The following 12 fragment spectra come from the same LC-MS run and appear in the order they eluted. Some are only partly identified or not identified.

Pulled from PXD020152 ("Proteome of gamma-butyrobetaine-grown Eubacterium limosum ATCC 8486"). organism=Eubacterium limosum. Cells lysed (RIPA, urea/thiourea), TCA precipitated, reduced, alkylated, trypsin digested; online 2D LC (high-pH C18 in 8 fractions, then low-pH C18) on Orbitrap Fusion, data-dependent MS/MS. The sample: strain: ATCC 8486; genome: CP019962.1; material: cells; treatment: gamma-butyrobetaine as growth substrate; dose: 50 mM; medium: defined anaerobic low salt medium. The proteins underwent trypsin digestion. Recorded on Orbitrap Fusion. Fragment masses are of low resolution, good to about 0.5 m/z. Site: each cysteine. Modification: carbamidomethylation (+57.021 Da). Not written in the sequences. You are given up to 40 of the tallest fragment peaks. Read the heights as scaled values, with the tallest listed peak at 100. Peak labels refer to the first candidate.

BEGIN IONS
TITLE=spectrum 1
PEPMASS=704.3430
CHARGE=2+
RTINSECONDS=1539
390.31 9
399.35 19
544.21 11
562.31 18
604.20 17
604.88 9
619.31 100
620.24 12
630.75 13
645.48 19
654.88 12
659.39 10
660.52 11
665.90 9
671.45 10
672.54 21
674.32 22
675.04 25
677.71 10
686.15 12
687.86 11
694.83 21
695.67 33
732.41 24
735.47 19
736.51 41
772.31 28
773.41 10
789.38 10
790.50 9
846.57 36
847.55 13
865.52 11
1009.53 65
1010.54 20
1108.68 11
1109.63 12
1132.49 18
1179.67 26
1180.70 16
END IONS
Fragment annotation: 619.31 is y6, 1009.53 is y9, 846.57 is y8 or b8, 695.67 is precursor-H2O++, 732.41 is y7, 1010.54 is y9 M+1, 399.35 is b4, 562.31 is y5 or b5, 1132.49 is b11, 620.24 is y6 M+1, 1108.68 is y10, 544.21 is y5-H2O or b5-H2O, 659.39 is b6-NH3, 789.38 is b7, 390.31 is y3
Possible identities:
1. LGEVYNIGGN[Deamidated]NEK (low)
2. LGEVYNIGGNN[Deamidated]EK (low)
3. LGEVYN[Deamidated]IGGNNEK (very low)
Localization is not certain.

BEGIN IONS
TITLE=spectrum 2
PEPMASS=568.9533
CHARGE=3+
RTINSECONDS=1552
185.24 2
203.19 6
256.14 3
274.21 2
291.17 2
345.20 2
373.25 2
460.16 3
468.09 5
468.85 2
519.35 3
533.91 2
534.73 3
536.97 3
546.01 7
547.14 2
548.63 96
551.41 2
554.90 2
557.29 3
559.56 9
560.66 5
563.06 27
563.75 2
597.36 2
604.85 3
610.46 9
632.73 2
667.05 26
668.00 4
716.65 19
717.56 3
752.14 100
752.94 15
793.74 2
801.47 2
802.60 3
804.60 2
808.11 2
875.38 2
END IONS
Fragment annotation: 752.14 is y14++, 563.06 is precursor-H2O+++, 667.05 is y12++, 716.65 is y13++, 610.46 is y11++, 546.01 is y10++, 203.19 is b2, 536.97 is y10-H2O++, 802.60 is y15++, 519.35 is y5, 256.14 is b3-H2O, 373.25 is b4
Possible identities:
1. TTAVLEGDHYVLN[Deamidated]GSK (fairly high)
Elemental formula: C74H117N19O27
Precursor mass error: +0.8 ppm
Order taken from the database: G7-V11, L12-K16

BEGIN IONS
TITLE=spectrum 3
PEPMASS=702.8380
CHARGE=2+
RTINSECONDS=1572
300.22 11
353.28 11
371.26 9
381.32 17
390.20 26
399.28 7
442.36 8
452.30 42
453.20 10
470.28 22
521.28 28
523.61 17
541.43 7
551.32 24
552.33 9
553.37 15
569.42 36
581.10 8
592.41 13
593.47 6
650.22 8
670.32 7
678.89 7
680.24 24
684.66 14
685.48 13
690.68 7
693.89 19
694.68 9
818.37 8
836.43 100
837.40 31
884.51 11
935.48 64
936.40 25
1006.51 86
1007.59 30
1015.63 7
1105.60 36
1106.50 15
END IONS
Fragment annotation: 836.43 is y8, 1006.51 is y10, 935.48 is y9, 452.30 is b5-H2O, 569.42 is b6, 1105.60 is y11, 837.40 is y8 M+1, 1007.59 is y10 M+1, 521.28 is y5, 390.20 is y4, 936.40 is y9 M+1, 551.32 is b6-H2O, 470.28 is b5, 693.89 is precursor-H2O++, 381.32 is b4-H2O, 1106.50 is y11 M+1, 553.37 is y11++, 592.41 is y6, 300.22 is b3, 884.51 is b9, 453.20 is b5-H2O M+1, 371.26 is a4, 552.33 is b6-H2O M+1, 442.36 is a5, 818.37 is y8-H2O, 1015.63 is b10, 541.43 is a6, 399.28 is b4, 593.47 is y6 M+1
Possible identities:
1. EGIVAVEN[Deamidated]AMGADK (high)
Elemental formula: C58H97N15O23S
Precursor mass error: +0.9 ppm
Order taken from the database: E1-I3, E7-N8, G11-K14

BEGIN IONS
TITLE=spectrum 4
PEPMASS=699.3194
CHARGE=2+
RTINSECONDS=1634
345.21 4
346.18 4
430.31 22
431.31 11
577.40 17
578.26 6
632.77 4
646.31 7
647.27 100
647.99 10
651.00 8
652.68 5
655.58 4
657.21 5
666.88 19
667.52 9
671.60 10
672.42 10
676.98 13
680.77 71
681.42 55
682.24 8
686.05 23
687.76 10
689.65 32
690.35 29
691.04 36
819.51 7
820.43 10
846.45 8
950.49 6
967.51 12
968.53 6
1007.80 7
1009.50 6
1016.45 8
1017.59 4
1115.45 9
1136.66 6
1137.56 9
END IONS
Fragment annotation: 689.65 is precursor-H2O++, 430.31 is y4, 577.40 is y5, 967.51 is b8, 820.43 is b7, 819.51 is y7, 968.53 is b8 M+1, 578.26 is b5, 1136.66 is y10, 950.49 is b8-NH3
Possible identities:
1. MEESTELFPGEK via the M+1 peak (high)
Elemental formula: C60H93N13O23S
Order taken from the database: M1-E2, E3-T5, E6-L7, P9-K12

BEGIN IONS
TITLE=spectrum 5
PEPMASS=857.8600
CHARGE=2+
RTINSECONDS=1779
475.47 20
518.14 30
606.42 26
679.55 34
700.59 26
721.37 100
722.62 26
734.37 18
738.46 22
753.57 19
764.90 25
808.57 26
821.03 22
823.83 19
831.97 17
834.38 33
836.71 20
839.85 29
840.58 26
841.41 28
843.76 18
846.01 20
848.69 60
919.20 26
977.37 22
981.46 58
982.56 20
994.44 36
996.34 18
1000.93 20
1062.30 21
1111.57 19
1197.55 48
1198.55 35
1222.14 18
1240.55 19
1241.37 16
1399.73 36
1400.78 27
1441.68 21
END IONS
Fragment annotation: 721.37 is y6, 848.69 is precursor-H2O++, 981.46 is y8, 1197.55 is y10, 994.44 is b9, 1399.73 is y12, 1198.55 is y10 M+1, 834.38 is y7, 518.14 is b5, 1400.78 is y12 M+1, 606.42 is y5, 700.59 is y12++, 764.90 is y13++, 977.37 is b9-NH3, 982.56 is y8 M+1, 1240.55 is b11, 734.37 is b7, 1241.37 is b11 M+1
Possible identities:
1. DAEN[Deamidated]SSEFIDMAEQK (fairly high)
Elemental formula: C70H107N17O31S
Precursor mass error: +0.9 ppm
Order taken from the database: D1-A2, N4-S5, S6-E7, A12-K15

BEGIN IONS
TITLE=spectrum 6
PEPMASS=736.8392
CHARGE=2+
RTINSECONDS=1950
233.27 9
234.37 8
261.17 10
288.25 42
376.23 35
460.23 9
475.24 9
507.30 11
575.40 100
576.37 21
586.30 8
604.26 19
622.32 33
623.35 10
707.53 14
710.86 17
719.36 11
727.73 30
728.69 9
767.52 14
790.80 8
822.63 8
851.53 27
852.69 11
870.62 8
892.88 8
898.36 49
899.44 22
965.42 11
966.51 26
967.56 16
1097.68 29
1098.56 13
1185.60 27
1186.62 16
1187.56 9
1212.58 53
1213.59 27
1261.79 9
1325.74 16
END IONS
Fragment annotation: 575.40 is y5, 1212.58 is y10, 898.36 is b7, 288.25 is y2, 376.23 is b3, 622.32 is b5, 727.73 is precursor-H2O++, 1097.68 is y9, 1185.60 is b10, 851.53 is y7, 1213.59 is y10 M+1, 966.51 is y8, 899.44 is b7 M+1, 576.37 is y5 M+1, 604.26 is b5-H2O, 1186.62 is b10 M+1, 967.56 is y8 M+1, 1325.74 is y11, 1098.56 is y9 M+1, 852.69 is y7 M+1, 507.30 is b4, 261.17 is b2, 623.35 is b5 M+1, 460.23 is y4, 233.27 is a2, 870.62 is a7
Possible identities:
1. FIDMDLYN[Deamidated]GDLR (high)
Elemental formula: C65H97N15O22S
Precursor mass error: -1.0 ppm
Order taken from the database: L6-Y7, G9-D10, L11-R12

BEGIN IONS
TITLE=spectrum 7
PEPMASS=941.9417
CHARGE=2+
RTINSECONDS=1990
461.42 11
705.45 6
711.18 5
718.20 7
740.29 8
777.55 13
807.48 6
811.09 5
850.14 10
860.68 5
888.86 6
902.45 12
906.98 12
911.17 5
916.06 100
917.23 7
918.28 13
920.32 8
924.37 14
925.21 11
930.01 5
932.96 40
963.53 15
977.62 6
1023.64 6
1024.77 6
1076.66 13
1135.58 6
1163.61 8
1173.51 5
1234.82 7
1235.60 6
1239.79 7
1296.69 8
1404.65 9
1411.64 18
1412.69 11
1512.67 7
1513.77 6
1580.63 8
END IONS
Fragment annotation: 932.96 is precursor-H2O++, 1411.64 is y12, 963.53 is y8, 1076.66 is y9, 902.45 is b9-H2O, 461.42 is y4, 1412.69 is y12 M+1, 850.14 is y15++, 1404.65 is b13-H2O, 1296.69 is y11, 920.32 is b9, 1239.79 is y10, 1512.67 is y13, 1513.77 is y13 M+1, 705.45 is y6, 807.48 is b8
Possible identities:
1. ALGETN[Deamidated]GYIEEMIEGQK (high)
Elemental formula: C80H127N19O31S
Precursor mass error: +1.2 ppm
Order taken from the database: A1-L2, G3-E4, M12-I13, E14-K17

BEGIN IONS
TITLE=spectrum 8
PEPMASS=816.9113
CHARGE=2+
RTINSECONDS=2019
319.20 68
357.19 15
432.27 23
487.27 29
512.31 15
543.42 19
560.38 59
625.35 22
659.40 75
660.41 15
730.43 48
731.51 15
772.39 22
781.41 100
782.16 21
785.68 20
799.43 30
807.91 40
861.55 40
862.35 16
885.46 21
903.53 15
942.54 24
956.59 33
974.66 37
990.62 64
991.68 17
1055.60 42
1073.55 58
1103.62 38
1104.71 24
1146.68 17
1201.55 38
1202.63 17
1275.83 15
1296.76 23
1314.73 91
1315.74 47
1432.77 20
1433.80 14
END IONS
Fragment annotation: 1314.73 is b12, 659.40 is y6, 319.20 is y3, 990.62 is y9, 560.38 is y5, 1073.55 is b10, 730.43 is y7, 1315.74 is b12 M+1, 1055.60 is b10-H2O, 807.91 is precursor-H2O++, 861.55 is y8, 1201.55 is b11, 1103.62 is y10, 1104.71 is y10 M+1, 1296.76 is b12-H2O, 432.27 is y4, 625.35 is b6-H2O, 772.39 is b7, 885.46 is b8-H2O, 1432.77 is y13, 543.42 is y5-NH3 or y10-H2O++, 1202.63 is y11, 991.68 is y9 M+1, 862.35 is y8 M+1, 731.51 is y7 M+1, 903.53 is b8, 512.31 is b5-H2O, 660.41 is y6 M+1, 1433.80 is y13 M+1
Possible identities:
1. TVDDVIEMAVQIN[Deamidated]GK (fairly high)
Elemental formula: C69H117N17O26S
Precursor mass error: +0.3 ppm
Order taken from the database: T1-V2, N13-K15

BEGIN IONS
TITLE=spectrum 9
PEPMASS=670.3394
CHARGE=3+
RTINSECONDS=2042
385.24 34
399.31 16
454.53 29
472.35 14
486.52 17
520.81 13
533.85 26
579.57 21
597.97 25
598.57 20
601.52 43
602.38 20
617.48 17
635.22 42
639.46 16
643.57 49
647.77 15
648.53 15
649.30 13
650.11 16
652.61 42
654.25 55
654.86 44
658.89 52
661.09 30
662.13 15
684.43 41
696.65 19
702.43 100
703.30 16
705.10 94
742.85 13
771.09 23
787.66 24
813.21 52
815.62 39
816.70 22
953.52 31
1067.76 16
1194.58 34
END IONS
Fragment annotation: 702.43 is y6, 705.10 is b13++, 654.25 is b12++, 813.21 is b15++, 601.52 is y5, 815.62 is y7, 1194.58 is b11, 385.24 is y3, 953.52 is b9, 533.85 is b10++, 597.97 is b11++, 816.70 is y7 M+1, 486.52 is y4, 399.31 is b4-H2O, 472.35 is y8++
Possible identities:
1. IN[Deamidated]GMTSNSFIQITDTPLR (medium)
2. INGMTSN[Deamidated]SFIQITDTPLR (very low)
Localization is not certain.

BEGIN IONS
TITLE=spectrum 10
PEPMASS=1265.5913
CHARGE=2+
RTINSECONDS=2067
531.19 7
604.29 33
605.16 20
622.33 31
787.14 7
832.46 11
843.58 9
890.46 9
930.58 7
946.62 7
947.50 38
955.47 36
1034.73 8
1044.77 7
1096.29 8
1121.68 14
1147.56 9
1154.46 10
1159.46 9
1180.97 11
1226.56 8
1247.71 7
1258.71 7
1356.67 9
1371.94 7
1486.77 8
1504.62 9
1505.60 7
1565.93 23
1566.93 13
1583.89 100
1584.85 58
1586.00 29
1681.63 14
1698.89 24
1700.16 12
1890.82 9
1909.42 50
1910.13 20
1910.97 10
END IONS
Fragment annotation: 1583.89 is y15, 1584.85 is y15 M+1, 947.50 is b8, 955.47 is y18++, 604.29 is b5-H2O, 622.33 is b5, 1698.89 is y16, 1565.93 is y15-H2O, 1566.93 is y15-H2O M+1, 832.46 is b7, 1258.71 is y12, 930.58 is b8-NH3, 1044.77 is y10
Possible identities:
1. ECFNAPIDPNNVDEAGLN[Deamidated]ALIDK (medium)

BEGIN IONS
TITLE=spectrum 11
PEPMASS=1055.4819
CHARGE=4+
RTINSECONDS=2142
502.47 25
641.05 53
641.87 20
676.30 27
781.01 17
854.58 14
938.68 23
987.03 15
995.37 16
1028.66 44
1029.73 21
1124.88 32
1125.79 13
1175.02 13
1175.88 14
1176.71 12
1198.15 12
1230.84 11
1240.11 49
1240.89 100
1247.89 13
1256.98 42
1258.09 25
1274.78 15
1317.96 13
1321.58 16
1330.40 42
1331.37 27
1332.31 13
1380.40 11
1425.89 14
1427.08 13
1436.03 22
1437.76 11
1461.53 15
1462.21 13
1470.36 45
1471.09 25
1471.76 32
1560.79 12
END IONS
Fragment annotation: 1240.89 is y32+++, 641.05 is y11++, 1240.11 is b32+++, 1470.36 is b25++, 1330.40 is y22++ or y34+++, 1256.98 is y21++, 1124.88 is y19++, 676.30 is y12++, 502.47 is y4, 781.01 is b14++, 1425.89 is b24-H2O++, 854.58 is b15++, 1175.02 is y20++, 1317.96 is b22++, 1560.79 is b14
Possible identities:
1. DDRLN[Deamidated]SLTDESVDVFYTCTLCQSFAPSHVCVVTPER (low)
2. DDRLNSLTDESVDVFYTCTLCQ[Deamidated]SFAPSHVCVVTPER (very low)
3. DDR[Deamidated]LNSLTDESVDVFYTCTLCQSFAPSHVCVVTPER (very low)
Localization is not certain.

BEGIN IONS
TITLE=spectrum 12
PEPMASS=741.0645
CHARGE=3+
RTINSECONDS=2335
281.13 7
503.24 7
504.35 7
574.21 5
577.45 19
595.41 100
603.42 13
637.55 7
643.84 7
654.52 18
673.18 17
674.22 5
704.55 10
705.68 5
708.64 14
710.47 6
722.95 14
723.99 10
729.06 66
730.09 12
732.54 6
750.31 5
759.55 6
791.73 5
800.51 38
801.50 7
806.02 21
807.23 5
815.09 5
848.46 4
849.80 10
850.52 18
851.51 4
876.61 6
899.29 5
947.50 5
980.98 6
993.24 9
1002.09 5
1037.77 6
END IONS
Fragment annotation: 800.51 is b15-H2O++, 806.02 is y16-H2O++, 673.18 is b12++, 708.64 is b13++, 603.42 is y6, 704.55 is y7, 993.24 is b19-H2O++, 637.55 is b11++, 876.61 is y9, 1002.09 is b19++, 815.09 is y16++, 947.50 is y10, 705.68 is y7 M+1
Possible identities:
1. ELYGEVDQIIIAATTVNTAAK via the M+1 peak (fairly high)
Elemental formula: C98H162N24O34
Order taken from the database: E1-E5, V6-I11, V16-A19, A20-K21